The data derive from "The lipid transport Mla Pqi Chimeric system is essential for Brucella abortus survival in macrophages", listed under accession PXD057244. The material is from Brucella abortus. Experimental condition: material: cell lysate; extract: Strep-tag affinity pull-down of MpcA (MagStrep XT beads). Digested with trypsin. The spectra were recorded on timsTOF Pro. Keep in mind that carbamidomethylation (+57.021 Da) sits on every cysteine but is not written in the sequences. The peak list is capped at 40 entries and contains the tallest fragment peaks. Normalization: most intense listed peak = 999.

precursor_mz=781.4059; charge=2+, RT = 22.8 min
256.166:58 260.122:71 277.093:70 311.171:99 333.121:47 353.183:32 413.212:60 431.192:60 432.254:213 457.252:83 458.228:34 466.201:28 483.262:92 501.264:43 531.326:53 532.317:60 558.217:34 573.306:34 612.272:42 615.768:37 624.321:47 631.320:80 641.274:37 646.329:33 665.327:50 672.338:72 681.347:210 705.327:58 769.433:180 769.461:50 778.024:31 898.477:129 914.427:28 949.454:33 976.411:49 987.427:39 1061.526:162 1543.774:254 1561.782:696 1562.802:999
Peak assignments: 432.254 y4, 531.326 y5 +V, 769.433 y7 +HT, 898.477 y8 +E, 1061.526 y9 +Y, 681.347 y12++ +TAQ, 501.264 b5, 672.338 y12-H2O++, 483.262 b5-H2O, 646.329 b6-H2O, 256.166 int. VGV
Likeliest peptide: SLTAQYEHTVGVTR
How sure: strong
Formula: C67H108N20O23; Theoretical neutral mass: 1560.7896 Da; Precursor mass error: +4.9 ppm; Backbone bonds with an ion: 6 of 13; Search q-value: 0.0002; Protein match: Methionine aminopeptidase (map, Q57CL4); Protein positions: 242-255; Organism: Brucella abortus; Observed mass: 1560.797 Da